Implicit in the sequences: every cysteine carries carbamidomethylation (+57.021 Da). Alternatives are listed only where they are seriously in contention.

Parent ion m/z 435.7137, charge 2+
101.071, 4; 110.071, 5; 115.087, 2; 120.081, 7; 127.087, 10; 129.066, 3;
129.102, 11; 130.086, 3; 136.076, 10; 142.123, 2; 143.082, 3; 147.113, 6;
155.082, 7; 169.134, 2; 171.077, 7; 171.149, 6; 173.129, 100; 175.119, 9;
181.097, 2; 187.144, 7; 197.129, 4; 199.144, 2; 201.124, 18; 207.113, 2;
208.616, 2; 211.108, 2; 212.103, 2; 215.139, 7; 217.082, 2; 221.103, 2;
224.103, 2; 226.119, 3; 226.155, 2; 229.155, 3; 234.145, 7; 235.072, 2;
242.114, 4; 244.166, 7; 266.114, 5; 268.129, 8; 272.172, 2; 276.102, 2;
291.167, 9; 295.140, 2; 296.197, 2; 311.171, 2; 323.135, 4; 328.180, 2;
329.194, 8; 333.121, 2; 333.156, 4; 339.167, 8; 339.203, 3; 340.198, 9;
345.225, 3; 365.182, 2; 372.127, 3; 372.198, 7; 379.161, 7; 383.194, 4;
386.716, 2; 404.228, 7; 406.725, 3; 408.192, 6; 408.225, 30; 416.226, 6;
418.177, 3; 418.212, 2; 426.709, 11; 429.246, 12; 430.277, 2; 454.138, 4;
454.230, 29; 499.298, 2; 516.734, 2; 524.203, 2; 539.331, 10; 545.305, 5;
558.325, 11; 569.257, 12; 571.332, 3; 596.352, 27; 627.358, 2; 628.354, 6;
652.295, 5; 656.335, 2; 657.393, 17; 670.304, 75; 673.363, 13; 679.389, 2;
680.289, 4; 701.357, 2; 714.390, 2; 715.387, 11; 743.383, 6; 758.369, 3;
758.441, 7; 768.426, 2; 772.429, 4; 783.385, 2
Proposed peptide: SLTDYGSK
Confidence: 99%
Not ruled out: none in contention
Modifications: none
Chemical formula: C37H59N9O15
Theoretical neutral mass: 869.4131 Da
Matched intensity: 41%
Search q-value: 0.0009
Protein: Collagen alpha-3(VI) chain (COL6A3, P12111)
Location: 2688-2695
Protein's organism: Homo sapiens
Termini: one end was not made by the enzyme
Order not fixed by the main ion series: none
Peak annotations: {"129.102": "y1-H2O", "130.086": "y1-NH3", "136.076": "imm Y", "147.113": "y1", "173.129": "a2", "201.124": "b2", "234.145": "y2", "291.167": "y3", "383.194": "y7-H2O 2+", "426.709": "prec-H2O 2+", "454.230": "y4", "569.257": "y5", "652.295": "y6-H2O", "670.304": "y6", "783.385": "y7"}

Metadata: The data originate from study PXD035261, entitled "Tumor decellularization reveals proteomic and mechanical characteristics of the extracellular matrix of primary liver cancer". The analysed material came from Homo sapiens. Digestion was done with trypsin. The fragmentation method was HCD, and the measurements were made on Orbitrap Fusion Lumos.